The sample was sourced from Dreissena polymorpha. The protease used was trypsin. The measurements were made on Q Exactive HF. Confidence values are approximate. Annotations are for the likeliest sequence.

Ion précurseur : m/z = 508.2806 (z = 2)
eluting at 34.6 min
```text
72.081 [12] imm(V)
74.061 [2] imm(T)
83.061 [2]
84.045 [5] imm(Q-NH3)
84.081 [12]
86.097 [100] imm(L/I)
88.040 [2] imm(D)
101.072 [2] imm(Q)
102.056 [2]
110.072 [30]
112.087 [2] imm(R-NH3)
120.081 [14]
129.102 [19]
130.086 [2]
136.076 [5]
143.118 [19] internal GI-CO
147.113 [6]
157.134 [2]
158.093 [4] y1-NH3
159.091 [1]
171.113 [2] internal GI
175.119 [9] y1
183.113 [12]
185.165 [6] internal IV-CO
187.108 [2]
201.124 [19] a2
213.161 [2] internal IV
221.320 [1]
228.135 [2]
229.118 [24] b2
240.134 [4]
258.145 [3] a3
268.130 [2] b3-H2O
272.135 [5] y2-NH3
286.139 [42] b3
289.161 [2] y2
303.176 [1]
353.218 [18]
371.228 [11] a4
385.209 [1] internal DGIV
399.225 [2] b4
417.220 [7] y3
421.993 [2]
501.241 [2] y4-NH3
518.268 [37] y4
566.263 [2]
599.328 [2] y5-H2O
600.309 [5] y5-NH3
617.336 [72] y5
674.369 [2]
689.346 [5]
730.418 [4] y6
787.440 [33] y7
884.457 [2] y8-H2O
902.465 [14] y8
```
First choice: LDGIVTQNR
Certainty: 0.99
Also possible: -
PTMs: none | Formula: C42H74N14O15 | Matched intensity: 76% | Species: Dreissena polymorpha | Precursor neutral mass: 1014.547 Da | Residues the ladder does not order: none